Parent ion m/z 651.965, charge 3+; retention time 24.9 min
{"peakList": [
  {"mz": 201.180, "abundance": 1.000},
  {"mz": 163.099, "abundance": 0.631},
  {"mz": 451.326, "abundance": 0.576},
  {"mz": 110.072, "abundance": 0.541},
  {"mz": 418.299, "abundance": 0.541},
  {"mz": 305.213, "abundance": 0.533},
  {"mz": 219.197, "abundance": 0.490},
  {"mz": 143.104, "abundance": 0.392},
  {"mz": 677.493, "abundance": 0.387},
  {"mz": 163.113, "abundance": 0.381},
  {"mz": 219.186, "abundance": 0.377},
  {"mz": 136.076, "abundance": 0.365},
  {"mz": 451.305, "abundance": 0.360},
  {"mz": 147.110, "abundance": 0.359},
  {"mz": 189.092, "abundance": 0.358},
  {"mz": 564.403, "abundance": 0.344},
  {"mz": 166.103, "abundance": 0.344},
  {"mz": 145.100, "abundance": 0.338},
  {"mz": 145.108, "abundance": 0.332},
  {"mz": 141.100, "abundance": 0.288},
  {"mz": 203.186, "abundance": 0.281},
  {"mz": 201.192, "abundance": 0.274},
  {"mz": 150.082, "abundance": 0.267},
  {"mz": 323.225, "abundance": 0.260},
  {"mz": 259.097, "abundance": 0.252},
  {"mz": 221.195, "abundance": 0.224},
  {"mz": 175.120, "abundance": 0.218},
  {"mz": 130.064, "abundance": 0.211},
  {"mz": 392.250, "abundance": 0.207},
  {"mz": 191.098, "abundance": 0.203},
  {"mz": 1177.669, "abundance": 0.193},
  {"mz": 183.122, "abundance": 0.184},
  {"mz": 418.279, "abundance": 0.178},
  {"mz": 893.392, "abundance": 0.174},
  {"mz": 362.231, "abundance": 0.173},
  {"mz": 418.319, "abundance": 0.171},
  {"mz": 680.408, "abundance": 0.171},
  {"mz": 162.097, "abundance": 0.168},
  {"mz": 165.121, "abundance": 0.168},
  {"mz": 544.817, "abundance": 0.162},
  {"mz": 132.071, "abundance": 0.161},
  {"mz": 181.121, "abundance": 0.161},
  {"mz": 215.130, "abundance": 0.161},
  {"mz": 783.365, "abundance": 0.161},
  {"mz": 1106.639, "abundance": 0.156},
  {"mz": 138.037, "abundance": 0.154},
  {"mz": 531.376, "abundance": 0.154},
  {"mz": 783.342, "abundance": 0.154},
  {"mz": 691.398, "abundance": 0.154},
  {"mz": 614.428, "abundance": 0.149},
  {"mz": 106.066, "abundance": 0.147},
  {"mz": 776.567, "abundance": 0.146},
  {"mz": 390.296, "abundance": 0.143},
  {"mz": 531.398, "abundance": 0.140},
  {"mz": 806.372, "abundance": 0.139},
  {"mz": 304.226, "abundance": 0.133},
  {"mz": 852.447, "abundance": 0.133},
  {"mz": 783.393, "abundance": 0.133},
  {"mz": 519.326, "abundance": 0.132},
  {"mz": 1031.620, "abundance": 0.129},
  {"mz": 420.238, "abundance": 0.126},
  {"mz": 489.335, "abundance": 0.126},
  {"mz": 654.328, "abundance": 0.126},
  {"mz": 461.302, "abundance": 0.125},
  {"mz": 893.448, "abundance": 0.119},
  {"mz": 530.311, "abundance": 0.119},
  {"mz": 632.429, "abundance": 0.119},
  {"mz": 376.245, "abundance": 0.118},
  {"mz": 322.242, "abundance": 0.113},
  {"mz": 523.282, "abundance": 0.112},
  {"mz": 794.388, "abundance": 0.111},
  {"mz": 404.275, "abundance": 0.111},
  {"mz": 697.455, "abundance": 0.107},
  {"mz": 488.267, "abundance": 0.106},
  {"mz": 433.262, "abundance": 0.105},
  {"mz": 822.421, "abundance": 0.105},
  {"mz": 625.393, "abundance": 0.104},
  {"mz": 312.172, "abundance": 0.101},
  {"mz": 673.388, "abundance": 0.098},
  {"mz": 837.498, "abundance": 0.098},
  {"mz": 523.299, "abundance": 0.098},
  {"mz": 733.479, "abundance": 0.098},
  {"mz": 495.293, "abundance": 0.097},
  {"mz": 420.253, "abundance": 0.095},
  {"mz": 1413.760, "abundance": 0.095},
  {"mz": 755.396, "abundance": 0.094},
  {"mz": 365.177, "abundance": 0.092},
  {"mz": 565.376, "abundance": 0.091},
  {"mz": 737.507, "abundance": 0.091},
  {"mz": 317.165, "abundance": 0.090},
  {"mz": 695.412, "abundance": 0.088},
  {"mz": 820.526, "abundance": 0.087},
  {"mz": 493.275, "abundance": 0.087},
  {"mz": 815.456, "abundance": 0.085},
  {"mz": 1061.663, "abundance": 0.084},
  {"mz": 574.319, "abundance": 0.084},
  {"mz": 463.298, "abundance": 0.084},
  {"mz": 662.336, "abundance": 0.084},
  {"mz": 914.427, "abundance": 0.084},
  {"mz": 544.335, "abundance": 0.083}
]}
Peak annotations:
175.12,y1 +R
488.27,y4 +QGQ
806.37,y8
893.39,y9 +S
392.25,b1 +[+304.2054]-S
523.28,b2 +M
654.33,b3 +M
783.37,b4 +E
914.43,b5 +M
495.29,a2
305.21,cleaved tag
Best match: [+304.2054]-SMMEMFSGSSSQGQR
Estimated confidence: 0.90
PTMs: an iTRAQ 8-plex tag on the N-terminus; Elemental formula: C71[13C]7H128N23[15N]O28S3; Backbone bonds with an ion: 9 of 14; From protein: Uncharacterized protein (Ahy_A07g036308, A0A445CFT0); Taxon: Arachis hypogaea
Probably co-isolated: [+304.2054]-ILTTSQTGAVIIK[+304.2054] (3+, m/z 651.75): y2 564.40, b3 632.43, y3 677.49, b4 733.48, b8 1106.64

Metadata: Organism of origin: Arachis hypogaea. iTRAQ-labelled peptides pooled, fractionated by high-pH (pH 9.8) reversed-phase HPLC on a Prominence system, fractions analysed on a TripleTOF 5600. Experimental condition: run type: fraction series; material: shell; extract: high-pH reversed-phase peptide fraction; itraq channels: mixed treatment conditions. Digestion: trypsin. Which instrument? TripleTOF 5600.